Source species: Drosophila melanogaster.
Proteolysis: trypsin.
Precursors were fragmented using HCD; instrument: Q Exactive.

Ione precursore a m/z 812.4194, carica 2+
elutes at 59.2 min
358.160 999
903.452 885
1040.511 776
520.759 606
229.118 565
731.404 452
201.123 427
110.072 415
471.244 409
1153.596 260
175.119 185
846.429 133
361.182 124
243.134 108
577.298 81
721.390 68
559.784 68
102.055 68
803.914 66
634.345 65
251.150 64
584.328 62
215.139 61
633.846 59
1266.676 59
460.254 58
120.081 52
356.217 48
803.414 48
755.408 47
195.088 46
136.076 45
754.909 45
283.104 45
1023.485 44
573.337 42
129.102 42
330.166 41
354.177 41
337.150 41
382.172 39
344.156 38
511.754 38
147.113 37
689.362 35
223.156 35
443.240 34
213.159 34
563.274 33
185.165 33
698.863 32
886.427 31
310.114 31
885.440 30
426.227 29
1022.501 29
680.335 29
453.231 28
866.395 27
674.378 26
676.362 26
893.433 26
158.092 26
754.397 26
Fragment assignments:
m/z 102.055: immonium E
m/z 110.072: immonium H
m/z 158.092: y1-NH3
m/z 175.119: y1
m/z 185.165: internal-IV-CO
m/z 195.088: internal-HG
m/z 201.123: a2
m/z 213.159: internal-IV
m/z 215.139: internal-TI
m/z 223.156: internal-LH-CO
m/z 229.118: b2
m/z 243.134: internal-LE
m/z 251.150: internal-LH
m/z 310.114: internal-HGD
m/z 330.166: a3
m/z 344.156: y3-NH3
m/z 356.217: internal-LEL
m/z 358.160: b3
m/z 361.182: y3
m/z 453.231: b4-H2O
m/z 460.254: y4
m/z 471.244: b4
m/z 511.754: y10-H2O++
m/z 520.759: y10++
m/z 573.337: y5
m/z 577.298: y11++
m/z 584.328: b5
m/z 633.846: y12++
m/z 634.345: y12++ 13C
m/z 674.378: y6
m/z 689.362: y13-H2O++
m/z 721.390: b6
m/z 731.404: y7
m/z 754.909: y14++
m/z 755.408: y14++ 13C
m/z 803.414: parent-H2O++
m/z 803.914: parent-NH3++
m/z 846.429: y8
m/z 885.440: y9-H2O
m/z 886.427: y9-NH3
m/z 893.433: b8
m/z 903.452: y9
m/z 1022.501: y10-H2O
m/z 1023.485: y10-NH3
m/z 1040.511: y10
m/z 1153.596: y11
m/z 1266.676: y12
Match: DLELLHGDGTIVGER
Conf.: confident, 99%
Other contenders: none found
Modified residues: none
Theoretical neutral mass: 1622.8264 Da
Backbone bonds with an ion: 13 of 14
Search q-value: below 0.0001
Observed mass: 1622.824 Da
Stretches of unproven order: G13-E14